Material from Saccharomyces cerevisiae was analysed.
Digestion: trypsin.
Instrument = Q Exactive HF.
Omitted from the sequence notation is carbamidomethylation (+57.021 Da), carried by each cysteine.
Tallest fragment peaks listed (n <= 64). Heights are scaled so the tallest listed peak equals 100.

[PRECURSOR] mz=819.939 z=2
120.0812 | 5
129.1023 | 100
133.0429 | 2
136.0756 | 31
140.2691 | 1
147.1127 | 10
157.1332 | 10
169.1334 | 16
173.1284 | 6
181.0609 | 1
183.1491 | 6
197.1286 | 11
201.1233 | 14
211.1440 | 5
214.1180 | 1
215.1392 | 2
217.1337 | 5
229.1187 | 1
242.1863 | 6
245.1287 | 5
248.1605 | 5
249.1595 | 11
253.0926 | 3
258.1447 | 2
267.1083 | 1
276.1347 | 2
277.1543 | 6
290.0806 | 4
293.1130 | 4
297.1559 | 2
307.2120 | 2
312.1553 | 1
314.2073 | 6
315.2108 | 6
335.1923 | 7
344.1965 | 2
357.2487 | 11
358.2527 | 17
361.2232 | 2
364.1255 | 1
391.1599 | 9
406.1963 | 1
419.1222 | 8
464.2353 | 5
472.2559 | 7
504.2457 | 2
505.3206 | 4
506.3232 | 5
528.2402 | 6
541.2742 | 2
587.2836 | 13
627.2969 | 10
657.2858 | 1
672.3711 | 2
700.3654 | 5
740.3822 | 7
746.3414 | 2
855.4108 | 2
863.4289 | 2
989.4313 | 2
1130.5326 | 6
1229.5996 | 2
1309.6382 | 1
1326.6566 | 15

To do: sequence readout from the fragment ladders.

The uncharged mass of the precursor at m/z 819.939 (2+) is 1637.863 Da.

From the C-terminus, the y series, with water plus one proton (19.018) as its origin:
y1 147.1127: +128.0949 = K
y2 248.1605: +101.0478 = T
y3 335.1923: +87.0318 = S
y4 464.2353: +129.0430 = E
y5 627.2969: +163.0616 = Y
y6 740.3822: +113.0853 = L/I
y7 855.4108: +115.0286 = D
y9 1130.5326: +275.1218 = a mass that would fit F + Q, or K + M(+15.99)
y10 1229.5996: +99.0670 = V
y11 1326.6566: +97.0570 = P
How far from the last y ion to MH+? 312.21 = perhaps R + R

The steps fix [gap 312.21]PV[gap 275.1218]DLYESTK, where a mass stands for residues that they leave open. Any L could be I.

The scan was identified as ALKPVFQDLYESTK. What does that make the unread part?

312.21 = ALK (calculated 312.216)
275.1218 = FQ (calculated 275.127)
Calculated mass 1637.866 Da; observed 1637.863 Da.

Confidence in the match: 99%
Assigned peaks: 147.11 = y1; 248.16 = y2; 335.19 = y3; 464.24 = y4; 627.30 = y5; 740.38 = y6; 855.41 = y7; 1130.53 = y9; 1229.60 = y10; 1326.66 = y11; 129.10 = y1-H2O; 1309.64 = y11-NH3; 157.13 = a2; 344.20 = int PVF; 391.16 = int FQD; 406.20 = int LYE; 472.26 = int PVFQ; 504.25 = int FQDL; 587.28 = int PVFQD; 700.37 = int PVFQDL; 120.08 = Imm-F; 136.08 = Imm-Y